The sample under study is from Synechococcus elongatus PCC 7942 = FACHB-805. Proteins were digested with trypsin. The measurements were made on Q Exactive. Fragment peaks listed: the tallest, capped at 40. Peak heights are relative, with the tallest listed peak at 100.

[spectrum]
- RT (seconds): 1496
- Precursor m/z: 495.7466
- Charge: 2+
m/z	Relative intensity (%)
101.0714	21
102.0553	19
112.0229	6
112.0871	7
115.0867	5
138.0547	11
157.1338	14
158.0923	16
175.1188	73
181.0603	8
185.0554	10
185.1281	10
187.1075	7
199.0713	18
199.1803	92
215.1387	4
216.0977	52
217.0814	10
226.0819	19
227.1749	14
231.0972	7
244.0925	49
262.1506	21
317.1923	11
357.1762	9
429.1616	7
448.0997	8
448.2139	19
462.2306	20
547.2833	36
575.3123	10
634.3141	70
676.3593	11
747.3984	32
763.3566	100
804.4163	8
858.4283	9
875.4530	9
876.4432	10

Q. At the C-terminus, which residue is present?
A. The residue is arginine (R).

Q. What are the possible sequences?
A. NEISVASDR
Reliability: confident
Alternatives: none found

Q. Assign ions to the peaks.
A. 102.0553 immonium E | 112.0871 immonium R-NH3 | 158.0923 y1-NH3 | 175.1188 y1 | 187.1075 int(SV) | 216.0977 a2 | 226.0819 b2-H2O | 244.0925 b2 | 357.1762 b3 | 448.2139 y4 | 547.2833 y5 | 634.3141 y6 | 747.3984 y7 | 858.4283 y8-H2O | 876.4432 y8
Looks chimeric with: IAQTIAESR, charge 2, m/z 494.78; its peaks: 185.1281 b2 | 262.1506 y2 | 462.2306 y4 | 575.3123 y5 | 676.3593 y6 | 804.4163 y7 | 875.4530 y8